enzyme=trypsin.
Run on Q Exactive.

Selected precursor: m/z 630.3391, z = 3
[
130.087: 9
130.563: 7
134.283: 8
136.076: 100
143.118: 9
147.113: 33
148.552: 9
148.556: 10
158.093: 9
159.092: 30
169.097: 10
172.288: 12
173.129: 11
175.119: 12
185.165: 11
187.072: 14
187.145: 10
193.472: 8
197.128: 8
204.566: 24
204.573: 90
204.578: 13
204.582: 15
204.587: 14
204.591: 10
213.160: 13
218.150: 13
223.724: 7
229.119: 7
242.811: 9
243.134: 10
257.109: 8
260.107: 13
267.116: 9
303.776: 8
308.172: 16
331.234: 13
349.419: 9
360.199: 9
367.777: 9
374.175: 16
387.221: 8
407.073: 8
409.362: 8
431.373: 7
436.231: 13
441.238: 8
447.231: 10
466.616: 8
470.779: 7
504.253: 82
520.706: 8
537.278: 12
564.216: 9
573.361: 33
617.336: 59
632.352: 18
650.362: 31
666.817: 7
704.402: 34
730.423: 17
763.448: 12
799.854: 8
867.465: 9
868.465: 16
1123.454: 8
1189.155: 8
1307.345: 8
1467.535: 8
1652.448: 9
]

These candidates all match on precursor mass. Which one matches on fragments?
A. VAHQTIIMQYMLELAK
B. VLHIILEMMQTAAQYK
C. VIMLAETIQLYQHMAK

A, peptide VAHQTIIMQYMLELAK. b and y ions matched in the spectrum: 11 for A, 2 for B and 3 for C.

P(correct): 99%
Interpreted peaks: y1-NH3 = 130.09; imm Y = 136.08; a2 = 143.12; y1 = 147.11; y2 = 218.15; b3 = 308.17; y3 = 331.23; int MLE = 374.18; b4 = 436.23; b5 = 537.28; y5 = 573.36; b6-H2O = 632.35; b6 = 650.36; y6 = 704.40; b7 = 763.45; y7 = 867.47